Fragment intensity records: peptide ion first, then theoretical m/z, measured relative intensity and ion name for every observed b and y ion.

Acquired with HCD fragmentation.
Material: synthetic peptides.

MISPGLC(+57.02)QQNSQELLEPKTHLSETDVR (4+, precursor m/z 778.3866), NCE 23
(956.480 100) "y8"
(927.128 78) "y24+++"
(956.138 49) "y25+++"
(245.132 48) "b2"
(274.187 45) "y2"
(762.904 44) "y13++"
(332.164 40) "b3"
(706.337 34) "y6"
(838.075 32) "y21+++"
(875.769 30) "y22+++"
(946.453 26) "b25+++"
(819.446 22) "y14++"
(641.841 22) "y11++"
(883.968 20) "y15++"
(175.119 18) "y1"
(699.359 16) "y18+++"
(784.731 14) "y20+++"
(599.322 12) "b6"
(486.238 8) "b5"

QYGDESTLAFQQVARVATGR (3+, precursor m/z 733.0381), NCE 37
(953.492 100) "y18++"
(652.365 97) "y12++"
(802.947 86) "y15++"
(867.468 66) "y16++"
(759.431 61) "y14++"
(616.847 54) "y11++"
(708.907 54) "y13++"
(175.119 25) "y1"
(543.312 18) "y10++"
(1035.024 18) "y19++"
(924.982 15) "y17++"
(292.129 12) "b2"
(479.283 9) "y9++"
(503.294 8) "y5"
(232.140 7) "y2"
(333.188 7) "y3"

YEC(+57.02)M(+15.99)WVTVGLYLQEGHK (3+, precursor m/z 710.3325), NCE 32
(1044.547 100) "y9"
(874.442 91) "y7"
(711.378 76) "y6"
(147.113 61) "y1"
(522.777 38) "y9++"
(293.113 37) "b2"
(470.236 35) "y4"
(598.294 34) "y5"
(987.526 34) "y8"
(437.725 33) "y7++"
(1143.616 27) "y10"
(786.259 24) "b5"
(341.193 22) "y3"
(600.179 17) "b4"
(1142.464 17) "b9"
(672.370 16) "y12++"

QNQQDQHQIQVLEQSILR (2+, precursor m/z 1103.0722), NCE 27
(1085.631 100) "y9"
(858.504 60) "y7"
(1198.715 50) "y10"
(1463.833 47) "y12"
(1326.774 44) "y11"
(745.420 35) "y6"
(616.378 33) "y5"
(175.119 32) "y1"
(1591.891 31) "y13"
(1120.513 30) "b9"
(957.573 29) "y8"
(879.370 27) "b7"
(796.449 26) "y13++"
(614.253 23) "b5"
(982.021 21) "y16++"
(1007.429 20) "b8"
(1347.640 17) "b11"
(1706.918 17) "y14"
(1248.572 16) "b10"
(488.319 15) "y4"
(1039.043 10) "y17++"
(371.167 10) "b3"
(853.963 9) "y14++"
(742.311 9) "b6"
(288.203 9) "y2"
(732.420 7) "y12++"

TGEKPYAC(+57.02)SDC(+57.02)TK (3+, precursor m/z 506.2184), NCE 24
(708.300 100) "y12++"
(610.250 67) "y5"
(679.789 56) "y11++"
(770.281 49) "y6"
(385.644 43) "y6++"
(747.367 38) "b7"
(374.187 32) "b7++"
(615.268 26) "y10++"
(159.076 23) "b2"
(454.203 21) "b8++"
(523.218 20) "y4"
(676.330 18) "b6"
(551.221 10) "y9++"
(421.163 10) "y7++"
(841.318 8) "y7"
(1101.434 8) "y9"
(288.119 7) "b3"
(408.191 6) "y3"
(338.669 5) "b6++"
(305.629 5) "y5++"
(555.232 4) "b10++"
(497.719 3) "b9++"
(248.160 3) "y2"
(416.214 3) "b4"
(907.398 2) "b8"
(147.113 2) "y1"

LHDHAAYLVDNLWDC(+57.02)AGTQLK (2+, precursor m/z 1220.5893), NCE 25
(1038.004 100) "y18++"
(777.392 75) "y7"
(1020.526 74) "b9"
(1663.786 73) "b14"
(574.273 70) "b5"
(1147.537 69) "b20++"
(1095.518 69) "y19++"
(1420.653 69) "y12"
(921.458 67) "b8"
(645.310 65) "b6"
(1135.553 59) "b10"
(1519.721 58) "y13"
(1305.626 55) "y11"
(1632.805 51) "y14"
(1090.995 47) "b19++"
(808.374 47) "b7"
(1795.868 45) "y15"
(1866.906 45) "y16"
(1078.499 44) "y9"
(892.419 44) "y8"
(1362.680 43) "b12"
(1548.759 37) "b13"
(503.236 36) "b4"
(1937.943 34) "y17"
(546.325 31) "y5"
(1894.854 29) "b16"
(1026.965 22) "b18++"

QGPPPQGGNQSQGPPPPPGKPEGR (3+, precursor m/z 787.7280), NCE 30
(934.510 100) "y9"
(516.285 96) "y10++"
(991.496 74) "y20++"
(837.458 71) "y8"
(1040.022 58) "y21++"
(1031.563 50) "y10"
(458.236 47) "y4"
(283.140 42) "b3"
(942.969 41) "y19++"
(419.233 39) "y8++"
(740.405 38) "y7"
(467.759 36) "y9++"
(1330.613 25) "b14"
(477.246 21) "b5"
(232.140 15) "y2"
(380.193 11) "b4"
(1048.481 11) "b11"

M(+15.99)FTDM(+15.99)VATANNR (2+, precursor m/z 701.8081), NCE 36
(646.327 100) "y6"
(575.290 55) "y5"
(745.395 49) "y7"
(295.111 41) "b2"
(474.242 31) "y4"
(175.119 19) "y1"
(1007.457 14) "y9"
(511.186 12) "b4"
(1108.505 12) "y10"
(403.205 12) "y3"
(892.431 10) "y8"
(396.159 7) "b3"
(289.162 3) "y2"
(658.221 2) "b5"

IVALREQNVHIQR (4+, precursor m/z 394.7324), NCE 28
(455.257 100) "y11+++"
(488.279 71) "y12+++"
(553.320 25) "y4"
(416.262 20) "y3"
(277.164 12) "y4++"
(682.381 11) "y11++"
(646.863 8) "y10++"
(303.178 5) "y2"
(213.160 5) "b2"
(175.119 4) "y1"
(431.578 3) "y10+++"
(652.389 3) "y5"
(326.698 2) "y5++"
(590.321 2) "y9++"
(766.432 2) "y6"
(383.720 2) "y6++"
(512.270 1) "y8++"
(447.749 1) "y7++"
(284.197 1) "b3"

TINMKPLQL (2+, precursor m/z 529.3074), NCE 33
(843.476 100) "y7"
(470.297 98) "y4"
(215.139 64) "b2"
(132.102 42) "y1"
(598.392 31) "y5"
(329.182 26) "b3"
(260.160 23) "y2"
(729.433 13) "y6"
(798.454 8) "b7"
(926.513 6) "b8"

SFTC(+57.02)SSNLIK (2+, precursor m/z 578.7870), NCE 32
(922.466 100) "y8"
(661.388 63) "y6"
(821.419 54) "y7"
(235.108 45) "b2"
(147.113 27) "y1"
(574.356 16) "y5"
(260.197 14) "y2"
(461.737 13) "y8++"
(411.213 12) "y7++"
(336.155 8) "b3"
(373.281 6) "y3"
(487.324 2) "y4"
(897.377 2) "b8"